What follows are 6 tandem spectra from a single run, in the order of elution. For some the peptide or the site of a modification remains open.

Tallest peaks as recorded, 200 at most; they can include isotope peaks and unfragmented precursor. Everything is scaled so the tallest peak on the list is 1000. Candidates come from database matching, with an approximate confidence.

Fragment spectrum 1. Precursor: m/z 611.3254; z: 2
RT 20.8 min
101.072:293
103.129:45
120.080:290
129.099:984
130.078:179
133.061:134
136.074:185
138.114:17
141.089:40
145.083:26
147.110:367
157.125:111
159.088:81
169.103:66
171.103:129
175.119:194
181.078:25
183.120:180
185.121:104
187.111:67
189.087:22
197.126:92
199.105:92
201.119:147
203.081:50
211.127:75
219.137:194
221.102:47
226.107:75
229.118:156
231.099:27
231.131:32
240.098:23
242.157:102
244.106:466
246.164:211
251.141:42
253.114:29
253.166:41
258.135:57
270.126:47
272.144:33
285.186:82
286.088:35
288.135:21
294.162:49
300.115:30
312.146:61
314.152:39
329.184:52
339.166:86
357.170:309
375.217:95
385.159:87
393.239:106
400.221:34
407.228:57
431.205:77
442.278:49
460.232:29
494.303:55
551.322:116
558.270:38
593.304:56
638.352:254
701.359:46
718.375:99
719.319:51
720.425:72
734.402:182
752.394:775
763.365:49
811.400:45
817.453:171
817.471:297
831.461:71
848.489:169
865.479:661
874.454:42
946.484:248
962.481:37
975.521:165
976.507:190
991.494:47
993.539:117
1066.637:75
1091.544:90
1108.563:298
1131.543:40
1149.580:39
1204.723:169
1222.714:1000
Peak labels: y4 at 494.30; y5 at 551.32; y6 at 638.35; y7 at 752.39; y8 at 865.48; y9 at 993.54; y10 at 1108.56; b2 at 229.12; y9-H2O at 975.52; y9-NH3 at 976.51; y10-NH3 at 1091.54; b3-H2O at 339.17; b8-H2O at 811.40; a3 at 329.18; imm Q at 101.07; imm F at 120.08
Best candidate: LN[+0.9840]QINSGTFVK [0.99]
Elemental formula: C54H88N14O18; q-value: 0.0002

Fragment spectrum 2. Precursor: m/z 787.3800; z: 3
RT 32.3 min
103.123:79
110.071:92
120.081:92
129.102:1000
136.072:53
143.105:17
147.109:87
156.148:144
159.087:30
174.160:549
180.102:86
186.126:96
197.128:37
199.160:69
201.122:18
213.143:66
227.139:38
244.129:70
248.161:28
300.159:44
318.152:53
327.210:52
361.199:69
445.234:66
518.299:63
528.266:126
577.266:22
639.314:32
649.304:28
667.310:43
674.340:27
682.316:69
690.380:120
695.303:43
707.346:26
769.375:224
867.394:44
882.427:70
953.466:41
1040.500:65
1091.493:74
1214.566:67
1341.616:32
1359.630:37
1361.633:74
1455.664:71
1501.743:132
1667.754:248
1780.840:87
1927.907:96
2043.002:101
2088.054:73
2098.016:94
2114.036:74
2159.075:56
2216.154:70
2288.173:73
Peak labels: y7 at 867.39; y9 at 1091.49; y11 at 1341.62; y13 at 1455.66; y15 at 1667.75; y16 at 1780.84; y17 at 1927.91; y19 at 2098.02; b3 at 318.15; y16-NH3^2+ at 882.43; y19-H2O^2+ at 1040.50; b2-CH4SO at 197.13; imm H at 110.07; imm F at 120.08
Best candidate: LM[+15.9949]GLFLPDGGHLSHGYQTENR via the M+2 peak [0.75]; anything else [0.25]

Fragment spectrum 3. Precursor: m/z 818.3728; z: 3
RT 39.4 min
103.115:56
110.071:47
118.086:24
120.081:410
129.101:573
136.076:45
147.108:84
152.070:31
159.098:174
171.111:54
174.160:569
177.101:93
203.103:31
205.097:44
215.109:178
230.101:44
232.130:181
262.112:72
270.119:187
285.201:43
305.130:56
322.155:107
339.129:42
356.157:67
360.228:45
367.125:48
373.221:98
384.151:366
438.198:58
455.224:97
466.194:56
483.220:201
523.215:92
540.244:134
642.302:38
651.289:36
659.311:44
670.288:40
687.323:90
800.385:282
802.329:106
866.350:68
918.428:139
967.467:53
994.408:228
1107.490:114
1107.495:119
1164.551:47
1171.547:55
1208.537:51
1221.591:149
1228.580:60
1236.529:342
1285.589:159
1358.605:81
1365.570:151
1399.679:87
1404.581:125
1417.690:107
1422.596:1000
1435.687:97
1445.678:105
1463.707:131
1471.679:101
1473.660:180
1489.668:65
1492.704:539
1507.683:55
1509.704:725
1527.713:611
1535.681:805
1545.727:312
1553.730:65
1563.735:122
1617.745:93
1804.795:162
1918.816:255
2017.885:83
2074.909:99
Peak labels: y1 at 118.09; y2 at 232.13; y9 at 918.43; b7 at 866.35; b8 at 994.41; b9 at 1107.49; b10 at 1236.53; b11 at 1365.57; b12 at 1422.60; b13 at 1535.68; b16 at 1804.80; b17 at 1918.82; b18 at 2017.89; b19 at 2074.91; b12-CH4SO at 1358.61; b12-H2O at 1404.58; b13-CH4SO at 1471.68; a10 at 1208.54; a13 at 1507.68; PGDN internal at 384.15; PGDNV internal at 483.22; PGDNVG internal at 540.24; imm H at 110.07; imm F at 120.08
Best candidate: SVEM[+15.9949]HHEQLEEGLPGDNVGFNV [0.98]
Elemental formula: C104H157N29O38S; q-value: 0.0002; Cleavage: one end was not made by the enzyme

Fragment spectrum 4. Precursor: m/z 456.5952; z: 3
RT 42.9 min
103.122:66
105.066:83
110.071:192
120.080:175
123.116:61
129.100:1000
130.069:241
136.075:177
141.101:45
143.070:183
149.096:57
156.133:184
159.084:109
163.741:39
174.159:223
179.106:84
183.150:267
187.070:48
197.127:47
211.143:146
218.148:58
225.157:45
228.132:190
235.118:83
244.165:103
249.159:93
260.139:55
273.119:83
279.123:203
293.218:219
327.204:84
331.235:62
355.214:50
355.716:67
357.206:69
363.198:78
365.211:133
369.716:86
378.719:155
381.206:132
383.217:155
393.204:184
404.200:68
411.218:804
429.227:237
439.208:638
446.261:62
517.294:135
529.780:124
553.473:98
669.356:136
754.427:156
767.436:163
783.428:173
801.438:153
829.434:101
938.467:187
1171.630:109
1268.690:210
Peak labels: y2 at 218.15; y3 at 331.24; y4 at 446.26; y5 at 517.29; y7 at 767.44; y9^2+ at 529.78; y10 at 1171.63; y11 at 1268.69; b2 at 197.13; y1-H2O at 129.10; y4-NH3 at 429.23; imm H at 110.07; imm Y at 136.08
Best candidate: VPLYQHLADLAK [0.99]
Elemental formula: C64H102N16O17; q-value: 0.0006; Cleavage: one end was not made by the enzyme

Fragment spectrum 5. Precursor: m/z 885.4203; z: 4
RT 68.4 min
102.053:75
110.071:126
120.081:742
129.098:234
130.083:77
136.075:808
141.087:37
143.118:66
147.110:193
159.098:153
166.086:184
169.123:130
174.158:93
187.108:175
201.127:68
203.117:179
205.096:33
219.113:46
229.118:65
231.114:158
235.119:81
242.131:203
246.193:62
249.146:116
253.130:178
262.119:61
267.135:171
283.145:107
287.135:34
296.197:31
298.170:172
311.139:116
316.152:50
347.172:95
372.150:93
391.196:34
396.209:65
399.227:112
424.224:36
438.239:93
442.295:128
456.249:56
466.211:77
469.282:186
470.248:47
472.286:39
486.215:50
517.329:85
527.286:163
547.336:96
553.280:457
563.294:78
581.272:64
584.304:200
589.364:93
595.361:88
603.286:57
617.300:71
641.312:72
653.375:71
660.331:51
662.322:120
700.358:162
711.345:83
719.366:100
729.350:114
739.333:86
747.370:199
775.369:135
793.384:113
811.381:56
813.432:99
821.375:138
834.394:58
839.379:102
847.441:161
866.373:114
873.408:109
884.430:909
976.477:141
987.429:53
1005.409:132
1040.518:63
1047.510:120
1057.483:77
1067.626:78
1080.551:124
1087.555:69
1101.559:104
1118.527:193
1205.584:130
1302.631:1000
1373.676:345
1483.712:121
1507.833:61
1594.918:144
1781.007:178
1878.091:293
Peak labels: y1 at 147.11; y5 at 563.29; y6 at 700.36; y7 at 847.44; y7^2+ at 424.22; y7^3+ at 283.15; y8 at 976.48; y9 at 1047.51; y10 at 1118.53; y11 at 1205.58; y11^2+ at 603.29; y12 at 1302.63; y13 at 1373.68; b2 at 231.11; b6 at 617.30; b10 at 1005.41; y14-H2O at 1483.71; b5-H2O at 470.25; a2 at 203.12; FGG internal at 262.12; ESV internal at 316.15; FAQ internal at 347.17; GGYL internal at 391.20; imm H at 110.07; imm F at 120.08; imm Y at 136.08
Best candidate: MVLSGEGSDEIFGGYLYFAQAPSAAEFHTESVK via the M+1 peak [0.90]
Elemental formula: C160H233N37O52S; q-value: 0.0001

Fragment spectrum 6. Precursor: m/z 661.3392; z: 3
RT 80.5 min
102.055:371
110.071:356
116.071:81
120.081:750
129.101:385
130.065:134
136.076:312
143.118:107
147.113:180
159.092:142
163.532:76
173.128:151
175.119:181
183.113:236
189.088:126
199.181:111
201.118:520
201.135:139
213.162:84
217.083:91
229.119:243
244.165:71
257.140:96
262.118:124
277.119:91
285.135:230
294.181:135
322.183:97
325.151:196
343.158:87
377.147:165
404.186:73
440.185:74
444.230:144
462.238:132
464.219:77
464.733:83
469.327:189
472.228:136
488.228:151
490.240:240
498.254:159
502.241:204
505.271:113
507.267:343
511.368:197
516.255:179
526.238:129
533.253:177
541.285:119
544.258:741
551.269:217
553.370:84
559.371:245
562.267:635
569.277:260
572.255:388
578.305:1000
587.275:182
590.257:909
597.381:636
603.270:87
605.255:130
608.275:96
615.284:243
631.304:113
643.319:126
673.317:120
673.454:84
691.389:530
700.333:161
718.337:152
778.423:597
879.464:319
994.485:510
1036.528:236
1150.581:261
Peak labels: y1 at 175.12; y2 at 322.18; y4 at 507.27; y5 at 578.31; y6 at 691.39; y7 at 778.42; y8 at 879.46; y9 at 994.49; y11 at 1150.58; b2 at 229.12; b3 at 343.16; b5 at 605.26; b6 at 718.34; y4-NH3 at 490.24; b3-H2O at 325.15; b4-H2O at 472.23; b6-H2O at 700.33; a1 at 102.06; NFD internal at 377.15; imm F at 120.08
Best candidate: EVNFDLIGVDTSIANAFR via the M+1 peak [0.99]
Elemental formula: C88H137N23O29; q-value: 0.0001

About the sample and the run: The digest was prepared with trypsin.